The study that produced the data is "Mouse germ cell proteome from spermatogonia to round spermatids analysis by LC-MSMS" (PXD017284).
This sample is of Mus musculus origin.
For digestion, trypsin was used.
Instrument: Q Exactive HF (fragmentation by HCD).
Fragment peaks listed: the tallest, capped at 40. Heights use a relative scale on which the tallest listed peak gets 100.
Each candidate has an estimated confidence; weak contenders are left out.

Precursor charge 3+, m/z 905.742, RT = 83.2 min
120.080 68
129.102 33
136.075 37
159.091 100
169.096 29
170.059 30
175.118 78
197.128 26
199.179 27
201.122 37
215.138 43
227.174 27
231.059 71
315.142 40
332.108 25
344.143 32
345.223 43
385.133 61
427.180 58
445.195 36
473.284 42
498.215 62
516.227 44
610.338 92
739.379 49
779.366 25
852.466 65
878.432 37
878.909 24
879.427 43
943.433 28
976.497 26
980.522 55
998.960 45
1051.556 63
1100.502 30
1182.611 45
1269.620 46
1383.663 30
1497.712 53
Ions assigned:
y1 +R: 175.118
y3 +AV: 345.223
y4 +Q: 473.284
y5 +H: 610.338
y6 +E: 739.379
y7 +L: 852.466
y8 +Q: 980.522
y9 +A: 1051.556
y10 +M: 1182.611
y11 +S: 1269.620
y12 +N: 1383.663
y13 +N: 1497.712
y15 2+ +C(cam)V: 878.909
y16 2+ +E: 943.433
y18 2+ +WQ: 1100.502
b2 +N(deam)D: 231.059
b3 +I: 344.143
b4 +T: 445.195
b5 +A: 516.227
y17-NH3 2+: 998.960
b4-H2O: 427.180
b5-H2O: 498.215
internal-IT-H2O: 197.128
internal-IT: 215.138
internal-WQ: 315.142
W immonium: 159.091
Top candidate: N(deam)DITAWQEC(cam)VNNSMAQLEHQAVR
Assignment confidence: very high
Theoretical neutral mass: 2714.2177 Da; Share of listed intensity explained: 72%; Backbone bonds with an ion: 18 of 22; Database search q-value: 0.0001; Source protein: Pre-mRNA-splicing factor SPF27 (Bcas2, Q9D287)